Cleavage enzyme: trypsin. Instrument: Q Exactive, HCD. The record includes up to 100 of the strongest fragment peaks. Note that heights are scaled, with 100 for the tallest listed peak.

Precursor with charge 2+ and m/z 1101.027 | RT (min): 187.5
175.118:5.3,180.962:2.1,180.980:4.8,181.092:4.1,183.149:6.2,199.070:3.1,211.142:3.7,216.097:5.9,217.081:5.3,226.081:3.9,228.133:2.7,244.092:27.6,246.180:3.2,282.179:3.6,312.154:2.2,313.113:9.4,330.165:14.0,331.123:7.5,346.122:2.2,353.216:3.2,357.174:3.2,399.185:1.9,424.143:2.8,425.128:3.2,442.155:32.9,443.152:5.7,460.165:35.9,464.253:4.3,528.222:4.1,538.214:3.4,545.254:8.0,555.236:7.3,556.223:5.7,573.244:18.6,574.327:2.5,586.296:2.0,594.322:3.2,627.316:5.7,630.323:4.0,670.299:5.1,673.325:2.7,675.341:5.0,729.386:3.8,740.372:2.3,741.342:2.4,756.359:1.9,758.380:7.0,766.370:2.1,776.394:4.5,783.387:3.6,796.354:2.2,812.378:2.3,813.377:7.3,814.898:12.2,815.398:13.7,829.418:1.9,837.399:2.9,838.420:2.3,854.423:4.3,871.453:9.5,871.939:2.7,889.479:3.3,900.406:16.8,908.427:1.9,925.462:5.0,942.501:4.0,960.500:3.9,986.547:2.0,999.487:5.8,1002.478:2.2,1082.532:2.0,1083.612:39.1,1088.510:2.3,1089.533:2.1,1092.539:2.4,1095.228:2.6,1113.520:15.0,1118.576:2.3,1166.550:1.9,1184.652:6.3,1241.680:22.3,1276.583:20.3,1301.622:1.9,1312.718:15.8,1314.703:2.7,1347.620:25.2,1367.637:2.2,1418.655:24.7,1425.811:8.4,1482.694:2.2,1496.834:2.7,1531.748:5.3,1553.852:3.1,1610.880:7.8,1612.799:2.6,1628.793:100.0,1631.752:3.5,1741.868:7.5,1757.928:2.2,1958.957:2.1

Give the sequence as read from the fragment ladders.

Neutral precursor mass: 2200.039 Da, from m/z 1101.027 at charge 2+.

Series: y; read from: C-terminus; start: water plus a proton (19.018):
y2 246.180: +227.162 = a gap that could be K + V
y4 464.253: +218.073 = a gap that could be A + M(+15.99), or M + S
y5 627.316: +163.063 = Y
y6 756.359: +129.043 = E
y7 813.377: +57.018 = G
y8 900.406: +87.029 = S
y9 999.487: +99.081 = V
y10 1113.520: +114.033 = N
y11 1276.583: +163.063 = Y
y12 1347.620: +71.037 = A
y13 1418.655: +71.035 = A
y14 1531.748: +113.093 = L/I
y15 1628.793: +97.045 = P
y16 1741.868: +113.075 = L/I
Intact peptide (MH+) less the final y ion: 459.18 = a stretch that the mass alone does not identify

b series, reading in from the N-terminus, initial value a proton (1.007):
b2 244.092: +243.085 = a gap that could be D + Q, or E + N, or G + W
b3 331.123: +87.031 = S
b4 460.165: +129.042 = E
b5 573.244: +113.079 = L/I
b6 670.299: +97.055 = P
b7 783.387: +113.088 = L/I
b8 854.423: +71.036 = A
b9 925.462: +71.039 = A
b10 1088.510: +163.048 = Y
b12 1301.622: +213.112 = a gap that could be G + R, or N + V

Putting the steps together: (243.085 Da)SELPLAAYNVSGEY(218.073 Da)(227.162 Da). This is not a full sequence. Read L as L or I.

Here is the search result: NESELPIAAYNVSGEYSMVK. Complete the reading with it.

NE accounts for the 243.085 gap (calc. 243.086).
SM accounts for the 218.073 gap (calc. 218.073).
VK accounts for the 227.162 gap (calc. 227.163).
Whole peptide: calculated 2200.036 Da, measured 2200.039.

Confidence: near certain
Peak identities: y15 (1628.793); b4 (460.165); b4-H2O (442.155); b2 (244.092); y12 (1347.620); y13 (1418.655); y11 (1276.583); b5 (573.244); y8 (900.406); y10 (1113.520); int. SEL (330.165); y15(2+) isotope (815.398); y15(2+) (814.898); y16(2+) (871.453); b3-H2O (313.113); a5 (545.254); b3 (331.123); y16 (1741.868); b5-H2O (555.236); y7 (813.377); int. LP-CO (183.149); a2 (216.097); y9 (999.487); b5-NH3 (556.223); y5 (627.316); y14 (1531.748); int. ES (217.081); b6 (670.299); b9 (925.462); b8 (854.423); y4 (464.253); int. PIAAYN (630.323); b2-H2O (226.081); int. LP (211.142); int. PIA (282.179); b7 (783.387); int. PIAA (353.216); y2 (246.180); int. ES-H2O (199.070); b8-NH3 (837.399); b10 (1088.510); int. ESE (346.122); int. SEL-H2O (312.154); y7-NH3 (796.354); y14(2+) (766.370); b9-NH3 (908.427); b12 (1301.622); y6 (756.359)